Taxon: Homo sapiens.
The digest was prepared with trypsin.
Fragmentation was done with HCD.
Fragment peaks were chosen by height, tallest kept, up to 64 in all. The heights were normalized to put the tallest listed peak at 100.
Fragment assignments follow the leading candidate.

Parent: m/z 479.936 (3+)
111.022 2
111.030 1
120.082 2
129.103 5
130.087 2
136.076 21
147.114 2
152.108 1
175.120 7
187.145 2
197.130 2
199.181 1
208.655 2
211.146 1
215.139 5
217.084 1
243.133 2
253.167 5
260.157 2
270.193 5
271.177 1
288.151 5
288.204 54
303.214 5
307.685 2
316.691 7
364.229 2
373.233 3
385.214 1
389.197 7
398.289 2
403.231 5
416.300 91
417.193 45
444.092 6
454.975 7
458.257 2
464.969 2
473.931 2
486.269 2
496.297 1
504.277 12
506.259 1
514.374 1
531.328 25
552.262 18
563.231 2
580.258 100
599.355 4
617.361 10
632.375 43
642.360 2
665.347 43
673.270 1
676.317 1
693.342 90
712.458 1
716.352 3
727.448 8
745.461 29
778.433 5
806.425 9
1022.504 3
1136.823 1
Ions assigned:
147.114 → y1
303.214 → y2
416.300 → y3
208.655 → y3++
531.328 → y4
632.375 → y5
316.691 → y5++
745.461 → y6
373.233 → y6++
288.151 → b2
417.193 → b3
580.258 → b4
693.342 → b5
806.425 → b6
1022.504 → b8
129.103 → y1-H2O
130.087 → y1-NH3
398.289 → y3-H2O
307.685 → y5-H2O++
727.448 → y6-H2O
364.229 → y6-H2O++
563.231 → b4-NH3
676.317 → b5-NH3
260.157 → a2
389.197 → a3
552.262 → a4
665.347 → a5
778.433 → a6
473.931 → precursor-H2O+++
187.145 → int(LT-CO)
197.130 → int(LT-H2O)
215.139 → int(LT)
217.084 → int(TD)
270.193 → int(IR)
486.269 → int(TDIR)
136.076 → imm Y
Proposed sequence: RMEYILTDIRK
Confidence: 0.99
Other contenders: none found
Molecular formula: C63H108N18O18S
Calculated mass: 1436.7810 Da
Explained intensity: 81%
Source protein: Gamma-tubulin complex component 3 (TUBGCP3, Q96CW5)
Position in protein: 672-682
Protein's organism: Homo sapiens
Neutral mass: 1436.786 Da
Order taken from the database: R1-M2